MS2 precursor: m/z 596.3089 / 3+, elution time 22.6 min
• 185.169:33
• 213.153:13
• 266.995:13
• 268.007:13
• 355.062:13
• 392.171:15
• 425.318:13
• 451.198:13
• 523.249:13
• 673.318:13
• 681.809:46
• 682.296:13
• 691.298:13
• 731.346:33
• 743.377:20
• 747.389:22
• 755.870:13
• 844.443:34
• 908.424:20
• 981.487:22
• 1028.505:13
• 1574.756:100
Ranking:
#1 IVLVETSHTGNM(ox)GSVAR	highly likely, 90%
Elemental formula: C74H127N23O26S; Monoisotopic mass: 1785.9043 Da; Explained intensity: 53%; Bond coverage: 5 of 16; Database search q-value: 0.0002; Taxon: Escherichia coli
Annotation:
425.32	b4+
523.25	y10++
681.81	y13++
731.35	y14++
743.38	y8-CH4SO+
908.42	y9+
981.49	y10-CH4SO+
1574.76	y15+

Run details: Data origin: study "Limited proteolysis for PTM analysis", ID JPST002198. Protein digestion was performed with trypsin. The experiment used TripleTOF 5600 as its mass spectrometer.